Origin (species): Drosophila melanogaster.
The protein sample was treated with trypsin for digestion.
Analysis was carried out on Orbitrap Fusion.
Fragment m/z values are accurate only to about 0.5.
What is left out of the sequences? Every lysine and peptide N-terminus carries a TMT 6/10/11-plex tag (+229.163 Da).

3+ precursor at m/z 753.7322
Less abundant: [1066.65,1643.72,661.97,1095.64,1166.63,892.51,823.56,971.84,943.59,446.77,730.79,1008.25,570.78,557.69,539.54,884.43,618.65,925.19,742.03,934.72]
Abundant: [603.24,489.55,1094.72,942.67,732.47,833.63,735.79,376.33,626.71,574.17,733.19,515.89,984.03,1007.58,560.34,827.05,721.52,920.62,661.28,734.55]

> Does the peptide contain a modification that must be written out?
Modifications to report: none.

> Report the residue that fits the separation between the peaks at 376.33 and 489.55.
The two peaks differ by 113.22; this matches leucine or isoleucine (L/I), residue mass 113.08.

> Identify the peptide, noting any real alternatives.
SGSVSSASSSVSSSTENLK [99%]

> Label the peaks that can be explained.
603.24 y3, 489.55 y2, 1094.72 y8, 942.67 b18(2+), 732.47 y4, 833.63 y5, 376.33 y1, 626.71 b12(2+), 1007.58 y7, 560.34 b4, 920.62 y6, 734.55 b6, 1066.65 b10, 1095.64 y8+i, 892.51 b8, 971.84 y18(2+), 446.77 b8(2+), 934.72 y17-H2O(2+)

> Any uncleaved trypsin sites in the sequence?
None.

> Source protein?
Microtubule-associated protein Jupiter (Jupiter, Q9I7K0), residues 137 to 155; the same sequence is also encoded elsewhere (other genes: 1).

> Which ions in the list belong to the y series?
y1, y2, y3, y4, y5, y6, y7, y8 and y18.

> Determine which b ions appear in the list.
b4, b6, b8, b10, b12 and b18.